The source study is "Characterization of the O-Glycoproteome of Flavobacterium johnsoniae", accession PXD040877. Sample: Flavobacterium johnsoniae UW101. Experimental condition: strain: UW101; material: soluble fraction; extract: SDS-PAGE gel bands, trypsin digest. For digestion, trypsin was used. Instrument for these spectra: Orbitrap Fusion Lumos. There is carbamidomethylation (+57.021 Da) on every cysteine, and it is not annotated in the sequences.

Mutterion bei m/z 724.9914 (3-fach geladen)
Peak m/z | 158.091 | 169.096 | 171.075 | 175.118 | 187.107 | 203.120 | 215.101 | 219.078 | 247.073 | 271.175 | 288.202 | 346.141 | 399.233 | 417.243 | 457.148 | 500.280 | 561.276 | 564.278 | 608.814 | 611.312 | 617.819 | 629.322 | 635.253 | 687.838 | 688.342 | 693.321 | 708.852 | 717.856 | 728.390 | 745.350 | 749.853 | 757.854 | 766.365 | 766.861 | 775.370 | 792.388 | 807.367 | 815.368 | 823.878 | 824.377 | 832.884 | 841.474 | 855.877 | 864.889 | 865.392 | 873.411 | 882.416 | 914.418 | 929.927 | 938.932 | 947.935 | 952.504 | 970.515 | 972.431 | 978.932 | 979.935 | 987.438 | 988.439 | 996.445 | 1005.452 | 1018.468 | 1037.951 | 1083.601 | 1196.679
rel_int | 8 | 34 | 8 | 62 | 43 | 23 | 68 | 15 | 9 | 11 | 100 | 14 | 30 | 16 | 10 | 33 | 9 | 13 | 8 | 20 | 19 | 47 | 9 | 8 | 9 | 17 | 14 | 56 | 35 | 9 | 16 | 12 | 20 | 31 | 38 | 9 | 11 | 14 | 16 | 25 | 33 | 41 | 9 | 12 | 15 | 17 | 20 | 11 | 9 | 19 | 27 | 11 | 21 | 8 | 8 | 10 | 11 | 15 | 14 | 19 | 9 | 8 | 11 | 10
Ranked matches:
#1 VDMVDDAELLELVEM(ox)EIR plus a calcium ion in place of two protons (+37.947 Da), site not determined (prob. 0.90)
Organism: Flavobacterium johnsoniae
Neutral mass: 2171.952 Da
Fragment ions: 175.118: y1; 288.202: y2; 417.243: y3; 564.278: y4; 693.321: y5; 792.388: y6; 749.853: y12(2+); 807.367: y13(2+); 864.889: y14(2+); 914.418: y15(2+); 979.935: y16(2+); 215.101: b2; 346.141: b3; 158.091: y1-NH3; 271.175: y2-NH3; 399.233: y3-H2O; 500.280: y4-CH4SO; 629.322: y5-CH4SO; 728.390: y6-CH4SO; 841.474: y7-CH4SO; 970.515: y8-CH4SO; 1083.601: y9-CH4SO; 1196.679: y10-CH4SO; 717.856: y12-CH4SO(2+); 775.370: y13-CH4SO(2+); 832.884: y14-CH4SO(2+); 855.877: y14-H2O(2+); 882.416: y15-CH4SO(2+); 947.935: y16-CH4SO(2+); 187.107: a2; 865.392: y14(2+) isotope